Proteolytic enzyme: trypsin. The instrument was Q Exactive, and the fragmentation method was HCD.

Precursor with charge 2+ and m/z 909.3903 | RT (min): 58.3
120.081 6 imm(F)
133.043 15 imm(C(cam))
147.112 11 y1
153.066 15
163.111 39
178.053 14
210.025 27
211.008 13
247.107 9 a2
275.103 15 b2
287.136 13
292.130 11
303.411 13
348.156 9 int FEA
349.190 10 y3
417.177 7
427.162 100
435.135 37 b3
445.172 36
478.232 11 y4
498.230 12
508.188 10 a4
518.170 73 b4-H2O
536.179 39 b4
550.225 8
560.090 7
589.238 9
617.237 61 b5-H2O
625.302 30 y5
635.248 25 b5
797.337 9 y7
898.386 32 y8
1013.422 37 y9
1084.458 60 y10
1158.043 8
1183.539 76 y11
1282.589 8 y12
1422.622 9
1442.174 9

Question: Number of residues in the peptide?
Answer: Residue count: 16.

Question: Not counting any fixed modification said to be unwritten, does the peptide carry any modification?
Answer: Yes. Modification list: cyclisation to pyroglutamate on the N-terminus and carbamidomethylation on C3.

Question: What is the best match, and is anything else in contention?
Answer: (pyro)-QYC(cam)TVVADTGDFEAMK
Confidence: near certain